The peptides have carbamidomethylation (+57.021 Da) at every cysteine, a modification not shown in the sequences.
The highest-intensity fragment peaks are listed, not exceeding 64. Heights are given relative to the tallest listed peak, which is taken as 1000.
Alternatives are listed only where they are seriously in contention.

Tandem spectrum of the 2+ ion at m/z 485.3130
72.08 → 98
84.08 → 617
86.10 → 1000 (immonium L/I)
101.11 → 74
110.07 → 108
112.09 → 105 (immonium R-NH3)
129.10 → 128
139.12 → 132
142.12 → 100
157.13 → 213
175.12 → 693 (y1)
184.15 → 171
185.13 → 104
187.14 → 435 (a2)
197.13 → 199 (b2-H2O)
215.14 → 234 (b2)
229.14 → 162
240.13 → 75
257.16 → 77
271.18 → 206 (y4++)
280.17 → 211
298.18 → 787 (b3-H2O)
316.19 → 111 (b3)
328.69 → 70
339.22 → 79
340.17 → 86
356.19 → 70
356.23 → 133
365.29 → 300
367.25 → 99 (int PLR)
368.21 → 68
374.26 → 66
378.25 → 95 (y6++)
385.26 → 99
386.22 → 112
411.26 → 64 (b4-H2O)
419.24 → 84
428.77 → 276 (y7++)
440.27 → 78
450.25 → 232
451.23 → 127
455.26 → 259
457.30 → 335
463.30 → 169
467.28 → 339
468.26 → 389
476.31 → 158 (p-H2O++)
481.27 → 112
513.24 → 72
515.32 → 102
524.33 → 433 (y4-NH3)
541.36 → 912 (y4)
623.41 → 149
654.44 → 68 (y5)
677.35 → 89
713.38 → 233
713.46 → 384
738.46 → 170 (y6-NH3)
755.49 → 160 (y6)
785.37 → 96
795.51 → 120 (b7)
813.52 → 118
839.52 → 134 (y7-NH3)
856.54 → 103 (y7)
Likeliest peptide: ITTIPLRR
Match confidence: near certain, 99%
Modified residues: none
Intensity explained: 49%
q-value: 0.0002
Taxon: Sordaria macrospora

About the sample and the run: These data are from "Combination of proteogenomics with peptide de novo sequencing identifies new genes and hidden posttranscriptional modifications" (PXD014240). The sample comes from Sordaria macrospora. Digest: trypsin.